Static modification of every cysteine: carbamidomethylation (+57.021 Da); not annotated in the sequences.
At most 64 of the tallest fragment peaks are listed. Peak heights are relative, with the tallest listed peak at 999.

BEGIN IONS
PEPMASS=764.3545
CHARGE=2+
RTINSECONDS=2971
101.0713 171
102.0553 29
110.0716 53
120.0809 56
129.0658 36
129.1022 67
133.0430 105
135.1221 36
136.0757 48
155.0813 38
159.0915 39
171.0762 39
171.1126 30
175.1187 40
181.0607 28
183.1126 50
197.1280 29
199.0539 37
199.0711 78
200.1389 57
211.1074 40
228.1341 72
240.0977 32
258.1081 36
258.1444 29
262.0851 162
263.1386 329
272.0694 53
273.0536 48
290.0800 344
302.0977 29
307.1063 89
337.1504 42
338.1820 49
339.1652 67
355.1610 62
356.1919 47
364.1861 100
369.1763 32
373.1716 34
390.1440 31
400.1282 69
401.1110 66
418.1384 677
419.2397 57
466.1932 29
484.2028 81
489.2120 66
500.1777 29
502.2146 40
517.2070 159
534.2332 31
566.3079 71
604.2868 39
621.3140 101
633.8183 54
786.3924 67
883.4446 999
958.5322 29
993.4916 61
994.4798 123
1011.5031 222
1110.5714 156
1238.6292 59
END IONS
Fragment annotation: 263.1386 (y2 +PF); 419.2397 (y3 +R); 566.3079 (y4 +F); 786.3924 (y6 +GY); 883.4446 (y7 +P); 1011.5031 (y8 +Q); 1110.5714 (y9 +V); 1238.6292 (y10 +Q); 290.0800 (b2 +CE); 418.1384 (b3 +Q); 517.2070 (b4 +V); 994.4798 (y8-NH3); 272.0694 (b2-H2O); 400.1282 (b3-H2O); 401.1110 (b3-NH3); 500.1777 (b4-NH3); 133.0430 (a1); 262.0851 (a2); 390.1440 (a3); 489.2120 (a4); 155.0813 (int(PG)); 200.1389 (int(QV-CO)); 228.1341 (int(QV)); 240.0977 (int(EQ-H2O)); 258.1081 (int(EQ)); 356.1919 (int(QVQ)); 621.3140 (int(PGYFR)); 101.0713 (immonium Q); 102.0553 (immonium E); 120.0809 (immonium F); 136.0757 (immonium Y)
ID: CEQVQPGYFRPF [99%]
Modifications: only the fixed ones; Error: -2.1 ppm; Protein: Laminin subunit beta-2 (Lamb2, Q61292); Protein positions: 555-566; Measured neutral mass: 1526.694 Da; Cleavage: one end was not made by the enzyme; Stretches of unproven order: C1-E2, G7-Y8, P11-F12

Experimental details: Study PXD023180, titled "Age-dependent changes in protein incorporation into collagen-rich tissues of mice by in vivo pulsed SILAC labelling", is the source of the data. Sampled organism(s): Mus musculus. The sample: treatment: pulsed SILAC heavy lysine diet. Enzyme: trypsin. MS/MS fragmentation: HCD.